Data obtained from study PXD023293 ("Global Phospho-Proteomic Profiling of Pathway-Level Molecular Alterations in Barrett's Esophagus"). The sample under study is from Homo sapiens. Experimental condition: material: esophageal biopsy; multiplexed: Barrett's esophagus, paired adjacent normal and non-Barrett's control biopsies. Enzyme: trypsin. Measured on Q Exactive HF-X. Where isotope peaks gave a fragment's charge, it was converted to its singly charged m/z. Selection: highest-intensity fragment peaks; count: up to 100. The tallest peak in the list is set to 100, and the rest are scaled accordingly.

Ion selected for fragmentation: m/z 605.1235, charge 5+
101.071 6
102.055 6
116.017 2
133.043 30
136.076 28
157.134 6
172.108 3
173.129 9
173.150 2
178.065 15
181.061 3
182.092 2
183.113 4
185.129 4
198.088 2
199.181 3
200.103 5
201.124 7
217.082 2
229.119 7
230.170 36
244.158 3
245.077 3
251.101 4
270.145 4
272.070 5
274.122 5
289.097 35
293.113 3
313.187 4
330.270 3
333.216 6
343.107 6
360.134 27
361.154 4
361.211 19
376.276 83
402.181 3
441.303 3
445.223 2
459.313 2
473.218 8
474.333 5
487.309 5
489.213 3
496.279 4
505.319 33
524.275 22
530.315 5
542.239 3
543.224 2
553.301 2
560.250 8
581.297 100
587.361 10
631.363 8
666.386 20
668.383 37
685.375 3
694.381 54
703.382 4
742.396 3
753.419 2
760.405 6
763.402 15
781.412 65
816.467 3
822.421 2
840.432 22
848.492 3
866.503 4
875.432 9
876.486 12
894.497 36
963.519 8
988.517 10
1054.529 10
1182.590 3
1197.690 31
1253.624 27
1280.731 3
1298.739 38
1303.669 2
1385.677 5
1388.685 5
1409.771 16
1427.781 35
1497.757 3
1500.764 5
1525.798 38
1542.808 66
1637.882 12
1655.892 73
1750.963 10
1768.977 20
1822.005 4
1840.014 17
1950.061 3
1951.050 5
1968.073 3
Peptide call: (tmt)-MYGISLC(cam)QAILDETK(tmt)GDYEK(tmt)
Probability: 99%
Mods: a TMT 6/10/11-plex tag on the N-terminus, carbamidomethylation on C7, a TMT 6/10/11-plex tag on K15 and a TMT 6/10/11-plex tag on K20; Elemental formula: C125[13C]12H220N27[15N]3O41S2; Error: +0.1 ppm; Explained intensity: 86%; Backbone bonds with an ion: 18 of 19; Protein: Annexin A1 (ANXA1, P04083); Position in protein: 318-337; Neutral mass: 3020.581 Da
Assigned peaks:
* 376.28 = y1
* 505.32 = y2
* 668.38 = y3
* 840.43 = y5
* 1197.69 = y6
* 1298.74 = y7
* 1427.78 = y8
* 1542.81 = y9
* 1655.89 = y10
* 1768.98 = y11
* 1840.01 = y12
* 1968.07 = y13
* 361.21 = b1
* 524.28 = b2
* 581.30 = b3
* 694.38 = b4
* 781.41 = b5
* 894.50 = b6
* 1054.53 = b7
* 1182.59 = b8
* 1253.62 = b9
* 487.31 = y2-18
* 244.16 = y2-18^2
* 822.42 = y5-18
* 1280.73 = y7-18
* 1409.77 = y8-18
* 1637.88 = y10-18
* 1750.96 = y11-18
* 1822.01 = y12-18
* 1950.06 = y13-18
* 1951.05 = y13-17
* 763.40 = b5-18
* 876.49 = b6-18
* 333.22 = a1
* 496.28 = a2
* 553.30 = a3
* 666.39 = a4
* 753.42 = a5
* 866.50 = a6
* 157.13 = int AI-28
* 172.11 = int QA-28
* 173.13 = int IS-28
* 183.11 = int IS-18
* 185.13 = int AI
* 200.10 = int QA
* 201.12 = int IS
* 217.08 = int DE-28
* 229.12 = int LD
* 245.08 = int DE
* 274.12 = int LC(cam)
* 289.10 = int C(cam)Q
* 293.11 = int YE
* 313.19 = int QAI
* 360.13 = int C(cam)QA
* 361.15 = int SLC(cam)
* 402.18 = int LC(cam)Q
* 441.30 = int TK(tmt)-18
* 459.31 = int TK(tmt)
* 473.22 = int LC(cam)QA
* 489.21 = int SLC(cam)Q
* 530.32 = int K(tmt)GD
* 631.36 = int TK(tmt)GD
* 703.38 = int DETK(tmt)
* 101.07 = imm(Q)
* 102.06 = imm(E)
* 133.04 = imm(C(cam))
* 136.08 = imm(Y)
* 230.17 = whole tag